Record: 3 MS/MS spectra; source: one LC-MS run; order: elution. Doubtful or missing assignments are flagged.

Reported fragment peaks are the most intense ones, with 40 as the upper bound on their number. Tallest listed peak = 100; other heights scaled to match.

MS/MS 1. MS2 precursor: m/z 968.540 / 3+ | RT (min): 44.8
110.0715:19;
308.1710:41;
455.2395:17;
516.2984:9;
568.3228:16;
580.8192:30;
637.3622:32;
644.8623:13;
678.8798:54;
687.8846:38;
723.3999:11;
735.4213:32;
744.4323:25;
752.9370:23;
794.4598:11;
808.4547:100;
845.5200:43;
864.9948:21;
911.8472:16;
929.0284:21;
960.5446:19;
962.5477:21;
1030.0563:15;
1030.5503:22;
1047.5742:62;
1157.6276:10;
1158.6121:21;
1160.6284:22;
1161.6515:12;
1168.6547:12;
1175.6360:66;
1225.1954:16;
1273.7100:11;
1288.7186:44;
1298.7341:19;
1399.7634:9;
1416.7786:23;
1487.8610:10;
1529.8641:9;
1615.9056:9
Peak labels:
845.5200,y8
960.5446,y9 +D
1047.5742,y10 +S
1175.6360,y11 +Q
1288.7186,y12 +I
644.8623,y12 2+
1416.7786,y13 +Q
1529.8641,y14 +L
1168.6547,y21 2+
1225.1954,y22 2+ +I
1298.7341,y23 2+ +F
911.8472,y24 3+ +H
308.1710,b3 +VAH
455.2395,b4 +F
568.3228,b5 +I
516.2984,b9 2+
1160.6284,b10 +E
580.8192,b10 2+
1273.7100,b11 +L
637.3622,b11 2+
687.8846,b12 2+ +T
744.4323,b13 2+ +L
1615.9056,b14 +Q
808.4547,b14 2+
864.9948,b15 2+ +I
929.0284,b16 2+ +Q
1030.0563,b18 2+ +SD
1030.5503,y10-NH3
1157.6276,y11-H2O
1399.7634,y13-NH3
678.8798,b12-H2O 2+
735.4213,b13-H2O 2+
962.5477,precursor-H2O 3+
110.0715,immonium H
Putative peptide: VAHFIHRGIELTLQIQSDTGVRATLK
Match confidence: fairly confident
Explained intensity: 91%
Bond coverage: 14 of 25
From protein: Serine hydroxymethyltransferase, cytosolic (SHMT1, P34896)

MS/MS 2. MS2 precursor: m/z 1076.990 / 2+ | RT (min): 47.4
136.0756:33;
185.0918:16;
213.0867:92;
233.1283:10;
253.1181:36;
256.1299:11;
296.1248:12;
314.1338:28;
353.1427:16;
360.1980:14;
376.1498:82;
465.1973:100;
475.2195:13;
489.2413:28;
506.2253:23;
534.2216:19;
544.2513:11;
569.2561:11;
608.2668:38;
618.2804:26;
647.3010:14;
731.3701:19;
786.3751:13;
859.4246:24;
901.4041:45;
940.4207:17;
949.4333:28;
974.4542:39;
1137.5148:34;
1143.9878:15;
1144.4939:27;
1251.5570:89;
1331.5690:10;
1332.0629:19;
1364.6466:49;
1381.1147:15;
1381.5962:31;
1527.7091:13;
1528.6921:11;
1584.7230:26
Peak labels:
360.1980,y3 +NAR
489.2413,y4 +E
618.2804,y5 +E
731.3701,y6 +L
859.4246,y7 +Q
974.4542,y8 +D
1137.5148,y9 +Y
1251.5570,y10 +N
1364.6466,y11 +I
1527.7091,y12 +Y
1584.7230,y13 +G
949.4333,y16 2+ +PDT
256.1299,b2 +(ac)-VN
569.2561,b5 +PDT
940.4207,y16-H2O 2+
608.2668,b6-H2O
185.0918,int PD-CO
213.0867,int PD
296.1248,int PDT-H2O
314.1338,int PDT
506.2253,int INYD
534.2216,int PDTGY
647.3010,int PDTGYI
136.0756,immonium Y
Putative peptide: (ac)-VNPDTGYINYDQLEENAR
Match confidence: confident
Explained intensity: 61%
Bond coverage: 12 of 17
From protein: Serine hydroxymethyltransferase, cytosolic (SHMT1, P34896)

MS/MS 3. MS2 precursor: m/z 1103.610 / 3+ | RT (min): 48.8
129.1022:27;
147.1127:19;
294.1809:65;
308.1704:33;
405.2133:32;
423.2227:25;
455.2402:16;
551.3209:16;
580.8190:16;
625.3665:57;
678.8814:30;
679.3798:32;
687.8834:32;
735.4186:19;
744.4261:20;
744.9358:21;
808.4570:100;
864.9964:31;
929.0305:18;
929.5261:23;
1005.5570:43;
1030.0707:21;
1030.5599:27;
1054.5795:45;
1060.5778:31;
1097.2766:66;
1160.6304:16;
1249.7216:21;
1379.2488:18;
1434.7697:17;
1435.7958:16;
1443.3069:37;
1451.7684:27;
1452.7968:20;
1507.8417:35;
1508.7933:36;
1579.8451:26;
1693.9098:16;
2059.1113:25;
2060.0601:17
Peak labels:
147.1127,y1 +K
294.1809,y2 +F
423.2227,y3 +E
551.3209,y4 +K
1249.7216,y11
625.3665,y11 2+
1451.7684,y13 +SD
1579.8451,y14 +Q
308.1704,b3 +VAH
455.2402,b4 +F
1160.6304,b10
580.8190,b10 2+
687.8834,b12 2+ +LT
744.4261,b13 2+ +L
808.4570,b14 2+ +Q
864.9964,b15 2+ +I
929.0305,b16 2+ +Q
2059.1113,b18 +SD
1379.2488,b25 2+
1443.3069,b26 2+ +K
1507.8417,b27 2+ +E
129.1022,y1-H2O
405.2133,y3-H2O
1434.7697,y13-NH3
678.8814,b12-H2O 2+
679.3798,b12-NH3 2+
735.4186,b13-H2O 2+
1097.2766,precursor-H2O 3+
929.5261,b16 2+ iso1
Putative peptide: VAHFIHRGIELTLQIQSDTGVRATLKEFK selected as M+1
Match confidence: leaning
Alternative assignments: VAHFIHRGIELTLQIQ(deam)SDTGVRATLKEFK, doubtful
From protein: Serine hydroxymethyltransferase, cytosolic (SHMT1, P34896)

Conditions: The analysed material came from Homo sapiens. Cleavage enzyme: trypsin. Ions fragmented via HCD.